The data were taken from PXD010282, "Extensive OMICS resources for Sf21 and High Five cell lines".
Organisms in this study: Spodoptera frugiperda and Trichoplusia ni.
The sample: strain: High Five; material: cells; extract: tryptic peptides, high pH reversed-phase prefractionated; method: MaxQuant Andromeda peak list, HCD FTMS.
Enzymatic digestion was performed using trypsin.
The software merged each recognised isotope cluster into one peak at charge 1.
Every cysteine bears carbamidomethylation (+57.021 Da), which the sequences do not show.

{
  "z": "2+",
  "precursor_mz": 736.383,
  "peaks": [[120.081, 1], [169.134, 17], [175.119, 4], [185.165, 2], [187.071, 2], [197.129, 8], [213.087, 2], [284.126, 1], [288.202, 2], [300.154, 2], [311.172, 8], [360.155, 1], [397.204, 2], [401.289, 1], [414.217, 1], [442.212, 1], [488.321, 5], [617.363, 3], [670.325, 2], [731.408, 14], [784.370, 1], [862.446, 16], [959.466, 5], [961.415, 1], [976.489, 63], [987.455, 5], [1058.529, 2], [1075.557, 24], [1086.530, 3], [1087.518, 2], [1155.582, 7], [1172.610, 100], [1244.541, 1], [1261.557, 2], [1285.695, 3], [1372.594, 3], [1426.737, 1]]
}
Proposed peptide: ADIPVNMNESLLR
Estimated confidence: confident
Theoretical neutral mass: 1470.7501 Da | Share of listed intensity explained: 90% | Cleavages seen: 11 of 12 | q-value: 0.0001 | Precursor neutral mass: 1470.751 Da | Order not fixed by the main ion series: A1-D2
Fragment matches: y1 +R at 175.119, y2 +L at 288.202, y3 +L at 401.289, y4 +S at 488.321, y5 +E at 617.363, y6 +N at 731.408, y7 +M at 862.446, y8 +N at 976.489, y9 +V at 1075.557, y10 +P at 1172.610, y11 +I at 1285.695, b2 +AD at 187.071, b3 +I at 300.154, b4 +P at 397.204, y8-17 at 959.466, y9-17 at 1058.529, y10-17 at 1155.582, PV-28 internal at 169.134, PV internal at 197.129, PVN internal at 311.172, PVNM internal at 442.212